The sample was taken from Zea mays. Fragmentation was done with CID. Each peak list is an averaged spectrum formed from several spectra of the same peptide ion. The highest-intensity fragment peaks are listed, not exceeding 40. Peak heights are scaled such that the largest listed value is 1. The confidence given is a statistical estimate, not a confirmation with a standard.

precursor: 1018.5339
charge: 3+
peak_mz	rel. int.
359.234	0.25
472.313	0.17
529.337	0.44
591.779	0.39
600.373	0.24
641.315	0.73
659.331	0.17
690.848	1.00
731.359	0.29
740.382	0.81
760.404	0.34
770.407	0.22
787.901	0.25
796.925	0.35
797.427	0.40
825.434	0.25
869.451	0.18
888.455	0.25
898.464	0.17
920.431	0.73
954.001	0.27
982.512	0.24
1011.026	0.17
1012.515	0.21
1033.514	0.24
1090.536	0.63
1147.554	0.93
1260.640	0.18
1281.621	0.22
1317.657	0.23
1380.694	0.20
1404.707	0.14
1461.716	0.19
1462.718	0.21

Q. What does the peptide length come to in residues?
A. Peptide length = 31 residues.

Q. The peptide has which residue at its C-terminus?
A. Arginine, symbol R.

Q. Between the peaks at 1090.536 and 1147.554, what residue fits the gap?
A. The residue mass of glycine (G) is 57.021, which matches the gap of 57.018.

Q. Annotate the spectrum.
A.
mz,ion
359.234,y3
472.313,y4
529.337,y5
591.779,b12²⁺
600.373,y6
641.315,b13²⁺
659.331,y13²⁺
690.848,b14²⁺
731.359,y15²⁺
740.382,b15²⁺
760.404,y7
770.407,b8
787.901,y16²⁺
796.925,b16²⁺
797.427,b16²⁺ iso1
825.434,b17²⁺
888.455,b19-H2O²⁺
920.431,y8
954.001,b20²⁺
982.512,b21²⁺
1011.026,b22²⁺
1012.515,prec-H2O³⁺
1033.514,y9
1090.536,y10
1147.554,y11
1260.640,y12
1281.621,b13
1317.657,y13
1380.694,b14
1461.716,y15
1462.718,b15-NH3

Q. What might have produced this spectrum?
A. GISGAVERPEADVVVIGSGLGGLC[Carbamidomethyl]C[Carbamidomethyl]AGLLAR, probability 99%